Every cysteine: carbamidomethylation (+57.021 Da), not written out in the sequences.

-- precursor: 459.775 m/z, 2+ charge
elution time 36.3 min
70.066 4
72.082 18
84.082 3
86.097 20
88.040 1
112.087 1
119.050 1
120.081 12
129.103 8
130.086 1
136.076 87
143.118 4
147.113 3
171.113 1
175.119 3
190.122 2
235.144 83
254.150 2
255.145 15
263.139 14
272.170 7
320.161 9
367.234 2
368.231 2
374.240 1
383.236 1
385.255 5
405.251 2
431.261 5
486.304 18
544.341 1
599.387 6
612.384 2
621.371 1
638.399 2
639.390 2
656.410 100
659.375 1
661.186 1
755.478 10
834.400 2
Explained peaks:
mz,ion
70.066,immonium P
72.082,immonium V
86.097,immonium L/I
112.087,immonium R-NH3
136.076,immonium Y
143.118,GL-CO internal
171.113,GL internal
175.119,y1+
235.144,a2+
255.145,y2-NH3+
263.139,b2+
272.170,y2+
320.161,b3+
368.231,y3-NH3+
385.255,y3+
486.304,y4+
599.387,y5+
638.399,y6-H2O+
656.410,y6+
755.478,y7+
Peptide call: YVGLTLPR, probability 0.99
Modifications: none
Theoretical neutral mass: 917.5335 Da
Matched intensity: 88%
Bonds covered: 7 of 7
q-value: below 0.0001
Order not shown by the fragments: none

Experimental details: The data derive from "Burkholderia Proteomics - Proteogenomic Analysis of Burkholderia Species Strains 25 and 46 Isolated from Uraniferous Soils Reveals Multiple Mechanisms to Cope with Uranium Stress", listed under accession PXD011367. Sample origin: Burkholderia sp. H5.7(2011). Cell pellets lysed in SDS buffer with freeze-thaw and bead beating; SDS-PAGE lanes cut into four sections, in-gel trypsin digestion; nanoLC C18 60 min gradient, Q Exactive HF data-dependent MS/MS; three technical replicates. The digest was prepared with trypsin.